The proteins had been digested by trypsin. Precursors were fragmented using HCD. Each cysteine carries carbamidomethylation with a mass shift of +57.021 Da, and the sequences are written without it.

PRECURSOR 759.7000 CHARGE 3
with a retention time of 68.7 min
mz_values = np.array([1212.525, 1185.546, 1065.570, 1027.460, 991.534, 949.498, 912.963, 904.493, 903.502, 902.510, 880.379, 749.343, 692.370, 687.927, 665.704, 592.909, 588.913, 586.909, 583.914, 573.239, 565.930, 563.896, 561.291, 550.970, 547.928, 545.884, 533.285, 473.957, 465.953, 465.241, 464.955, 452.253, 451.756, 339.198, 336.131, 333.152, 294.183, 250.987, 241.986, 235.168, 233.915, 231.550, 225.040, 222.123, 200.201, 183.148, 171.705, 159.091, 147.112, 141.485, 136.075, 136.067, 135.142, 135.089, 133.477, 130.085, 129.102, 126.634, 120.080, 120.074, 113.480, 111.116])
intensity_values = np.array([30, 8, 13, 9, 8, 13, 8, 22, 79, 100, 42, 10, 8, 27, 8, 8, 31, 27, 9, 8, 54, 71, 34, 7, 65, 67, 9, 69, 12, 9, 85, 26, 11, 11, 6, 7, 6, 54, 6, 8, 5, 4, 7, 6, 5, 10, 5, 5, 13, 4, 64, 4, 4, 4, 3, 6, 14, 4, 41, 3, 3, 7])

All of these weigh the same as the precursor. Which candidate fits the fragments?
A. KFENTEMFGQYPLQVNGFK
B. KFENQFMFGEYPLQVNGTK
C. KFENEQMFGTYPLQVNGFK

The answer is A, KFENTEMFGQYPLQVNGFK. b and y ion matches: 12 for A, 1 for B and 9 for C.

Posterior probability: 99%
Ion assignments: 902.510: y8; 136.075: Imm-Y; 880.379: b7; 120.080: Imm-F; 1212.525: b10; 129.102: y1-18; 147.112: y1; 1065.570: y9; 451.756: y8^2+; 339.198: int(PLQ); 749.343: b6; 533.285: y9^2+; 465.241: y4; 1027.460: b8; 692.370: y6; 333.152: int(FGQ); 294.183: y2; 130.085: y1-17